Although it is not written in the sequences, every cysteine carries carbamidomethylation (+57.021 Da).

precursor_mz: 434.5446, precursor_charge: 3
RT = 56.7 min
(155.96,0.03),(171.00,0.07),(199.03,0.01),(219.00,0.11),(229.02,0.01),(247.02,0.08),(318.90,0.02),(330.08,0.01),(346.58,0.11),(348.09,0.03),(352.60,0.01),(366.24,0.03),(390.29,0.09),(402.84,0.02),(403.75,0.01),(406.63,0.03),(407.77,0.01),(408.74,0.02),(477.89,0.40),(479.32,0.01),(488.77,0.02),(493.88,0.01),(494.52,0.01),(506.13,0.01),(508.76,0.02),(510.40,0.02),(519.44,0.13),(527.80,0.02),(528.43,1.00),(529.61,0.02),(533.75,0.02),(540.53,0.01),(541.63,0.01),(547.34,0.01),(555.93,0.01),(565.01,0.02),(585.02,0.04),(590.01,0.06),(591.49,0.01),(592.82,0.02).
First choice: DMTPYAEKPIH
Probability: 0.99
Mods: none | Elemental formula: C58H88N14O18S | Calculated monoisotopic mass: 1300.6122 Da | Share of listed intensity explained: 76% | Backbone bonds with an ion: 4 of 10 | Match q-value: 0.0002 | From protein: Ornithine aminotransferase car2 (car2, Q9P7L5) | Position in protein: 428-438 | Precursor neutral mass: 1300.612 Da
Peak labels: 155.96 -> y1 | 219.00 -> a2 | 247.02 -> b2 | 346.58 -> y9-H2O^3 | 366.24 -> y3 | 390.29 -> y10-H2O^3 | 477.89 -> y8^2 | 519.44 -> y9-H2O^2 | 528.43 -> y9^2

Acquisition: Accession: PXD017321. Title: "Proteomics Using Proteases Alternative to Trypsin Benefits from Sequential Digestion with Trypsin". Organism of origin: Schizosaccharomyces pombe OY26. Sample details: strain: oy26; material: whole cell lysate; extract: in-gel digest with AspN. The proteins were cleaved with Asp-N. Which instrument and fragmentation? LTQ Orbitrap Elite and CID. Fragment m/z values are accurate only to about 0.5.